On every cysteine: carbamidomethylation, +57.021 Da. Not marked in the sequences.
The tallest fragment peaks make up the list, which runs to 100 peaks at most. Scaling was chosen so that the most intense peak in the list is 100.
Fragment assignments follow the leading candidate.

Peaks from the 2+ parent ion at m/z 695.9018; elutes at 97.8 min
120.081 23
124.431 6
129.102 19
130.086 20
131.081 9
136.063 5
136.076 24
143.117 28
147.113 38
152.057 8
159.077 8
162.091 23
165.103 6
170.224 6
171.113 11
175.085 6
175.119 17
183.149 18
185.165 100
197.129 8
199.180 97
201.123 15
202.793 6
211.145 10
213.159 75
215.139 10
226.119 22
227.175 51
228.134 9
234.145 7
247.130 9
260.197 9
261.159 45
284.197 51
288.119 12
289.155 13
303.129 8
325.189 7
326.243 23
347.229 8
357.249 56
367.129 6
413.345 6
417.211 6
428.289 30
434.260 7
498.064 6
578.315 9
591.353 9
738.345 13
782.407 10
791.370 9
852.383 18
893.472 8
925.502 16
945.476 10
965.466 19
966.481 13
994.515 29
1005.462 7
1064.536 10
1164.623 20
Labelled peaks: [(129.102, "y1-H2O"), (130.086, "y1-NH3"), (136.076, "imm(Y)"), (147.113, "y1"), (199.180, "a2"), (227.175, "b2"), (260.197, "y2"), (284.197, "b3"), (303.129, "internal TSN"), (357.249, "y3"), (428.289, "y4"), (591.353, "y5"), (893.472, "y8"), (994.515, "y9"), (1164.623, "y11")]
Plausible peptides:
1. ILGITSNTYAPIK (confidence 0.99)
Modifications: none; Backbone bonds with an ion: 9 of 12; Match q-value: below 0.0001; Taxon: Proteus mirabilis; Observed mass: 1389.789 Da; Order taken from the database: S6-T8

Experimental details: The study covers Candida albicans and Proteus mirabilis HI4320. The digesting enzyme was trypsin. MS used: Q Exactive HF.